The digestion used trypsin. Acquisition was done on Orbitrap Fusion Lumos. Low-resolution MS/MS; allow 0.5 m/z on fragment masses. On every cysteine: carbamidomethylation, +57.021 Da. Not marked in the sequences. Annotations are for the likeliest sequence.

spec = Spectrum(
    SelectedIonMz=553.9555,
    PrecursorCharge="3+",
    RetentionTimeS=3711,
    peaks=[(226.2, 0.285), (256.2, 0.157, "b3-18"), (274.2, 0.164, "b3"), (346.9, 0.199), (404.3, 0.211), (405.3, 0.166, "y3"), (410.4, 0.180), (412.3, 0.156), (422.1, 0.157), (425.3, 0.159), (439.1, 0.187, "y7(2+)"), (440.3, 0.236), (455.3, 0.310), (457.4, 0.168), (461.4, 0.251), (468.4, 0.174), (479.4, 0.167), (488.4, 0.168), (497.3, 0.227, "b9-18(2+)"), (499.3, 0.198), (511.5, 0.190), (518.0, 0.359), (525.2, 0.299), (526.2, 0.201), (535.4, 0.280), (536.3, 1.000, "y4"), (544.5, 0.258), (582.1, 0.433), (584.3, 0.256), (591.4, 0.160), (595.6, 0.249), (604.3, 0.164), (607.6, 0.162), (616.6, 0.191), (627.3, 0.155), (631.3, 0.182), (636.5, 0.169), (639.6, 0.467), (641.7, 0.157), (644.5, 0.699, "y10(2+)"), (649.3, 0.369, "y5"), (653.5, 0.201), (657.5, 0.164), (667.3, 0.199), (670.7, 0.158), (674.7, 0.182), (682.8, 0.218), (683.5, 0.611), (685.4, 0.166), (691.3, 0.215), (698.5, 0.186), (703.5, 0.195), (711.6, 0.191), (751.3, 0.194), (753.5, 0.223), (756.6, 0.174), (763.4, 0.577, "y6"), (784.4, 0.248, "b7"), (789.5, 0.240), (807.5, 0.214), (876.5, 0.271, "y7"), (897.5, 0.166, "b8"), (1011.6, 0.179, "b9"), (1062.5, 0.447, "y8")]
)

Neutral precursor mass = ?
Result 1658.845 Da; calc: (m/z − 1.00728) × 3.

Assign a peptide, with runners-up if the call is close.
{"GTDVPKWINIMTER": "near certain, 99%"}

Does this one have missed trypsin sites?
Yes, 1: after K6.

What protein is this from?
Annexin (ANXA2, A0ABM5EYN8), residues 207 to 220.

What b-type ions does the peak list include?
b3, b7, b8 and b9.